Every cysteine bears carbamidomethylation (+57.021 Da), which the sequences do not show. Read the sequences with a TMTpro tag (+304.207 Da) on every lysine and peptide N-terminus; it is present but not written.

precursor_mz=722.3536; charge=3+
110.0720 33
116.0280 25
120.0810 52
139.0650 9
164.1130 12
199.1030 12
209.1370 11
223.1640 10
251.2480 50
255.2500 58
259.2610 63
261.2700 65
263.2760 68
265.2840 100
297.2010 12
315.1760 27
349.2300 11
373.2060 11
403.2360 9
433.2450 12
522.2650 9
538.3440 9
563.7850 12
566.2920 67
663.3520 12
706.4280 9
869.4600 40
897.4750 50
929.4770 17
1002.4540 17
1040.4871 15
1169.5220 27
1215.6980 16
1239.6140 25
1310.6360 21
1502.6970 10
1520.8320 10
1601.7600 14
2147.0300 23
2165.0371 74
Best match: CTPPHVENAFMVSESR (0.90)
Mods: only the fixed ones
Theoretical neutral mass: 2164.0366 Da
Mass error: +1.1 ppm
Intensity explained: 38%
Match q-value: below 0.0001
Organism: Cricetulus griseus
Precursor neutral mass: 2164.039 Da
Ions assigned: 110.0720 immonium H | 120.0810 immonium F | 566.2920 b2 | 663.3520 b3 | 869.4600 a5 | 897.4750 b5 | 1040.4871 y9 | 1169.5220 y10 | 1239.6140 b8 | 1310.6360 b9 | 1502.6970 y13 | 2165.0371 parent

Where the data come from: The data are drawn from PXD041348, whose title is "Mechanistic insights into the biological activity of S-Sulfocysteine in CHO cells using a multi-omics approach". Sample source (organism): Cricetulus griseus. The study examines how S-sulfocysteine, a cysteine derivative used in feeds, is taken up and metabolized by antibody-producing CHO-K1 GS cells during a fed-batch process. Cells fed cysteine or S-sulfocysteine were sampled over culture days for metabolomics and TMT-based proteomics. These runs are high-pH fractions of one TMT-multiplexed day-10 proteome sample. Sample details: run type: fraction series; strain: CHO-K1 GS; material: cells; extract: tryptic peptides, high pH reversed-phase fraction; fraction: fraction 3. Proteolysis was carried out with trypsin. Run on timsTOF Pro.